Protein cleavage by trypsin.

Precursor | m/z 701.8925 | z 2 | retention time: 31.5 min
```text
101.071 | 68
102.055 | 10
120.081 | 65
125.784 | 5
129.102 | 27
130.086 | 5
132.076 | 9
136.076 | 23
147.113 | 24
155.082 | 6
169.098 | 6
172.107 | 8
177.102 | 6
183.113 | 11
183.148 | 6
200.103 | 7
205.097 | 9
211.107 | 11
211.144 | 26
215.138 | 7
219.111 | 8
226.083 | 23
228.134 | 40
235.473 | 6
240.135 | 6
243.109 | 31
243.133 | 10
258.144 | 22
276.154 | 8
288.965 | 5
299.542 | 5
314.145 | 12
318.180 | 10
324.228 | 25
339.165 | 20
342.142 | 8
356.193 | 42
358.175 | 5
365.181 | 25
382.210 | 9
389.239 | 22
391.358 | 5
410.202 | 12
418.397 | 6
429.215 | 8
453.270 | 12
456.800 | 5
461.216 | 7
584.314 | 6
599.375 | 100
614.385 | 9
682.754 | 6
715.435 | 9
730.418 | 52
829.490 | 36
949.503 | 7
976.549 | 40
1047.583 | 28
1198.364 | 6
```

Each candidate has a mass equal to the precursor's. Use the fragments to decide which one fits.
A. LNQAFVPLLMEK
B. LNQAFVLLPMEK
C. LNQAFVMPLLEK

Answer: C (LNQAFVMPLLEK). Totals of matched b and y ions: 8 for A, 8 for B and 10 for C.

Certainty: very high
Labelled peaks: 101.071 [imm Q], 102.055 [imm E], 120.081 [imm F], 129.102 [y1-H2O], 130.086 [y1-NH3], 147.113 [y1], 172.107 [QA-CO internal], 183.148 [PL-CO internal], 200.103 [QA internal], 211.107 [b2-NH3], 211.144 [PL internal], 215.138 [LE-CO internal], 219.111 [AF internal], 228.134 [b2], 243.109 [NQ internal], 243.133 [LE internal], 258.144 [y2-H2O], 276.154 [y2], 314.145 [NQA internal], 318.180 [AFV internal], 324.228 [PLL internal], 339.165 [b3-NH3], 356.193 [b3], 389.239 [y3], 410.202 [b4-NH3], 453.270 [PLLE internal], 461.216 [NQAF internal], 599.375 [y5], 730.418 [y6], 829.490 [y7], 976.549 [y8], 1047.583 [y9]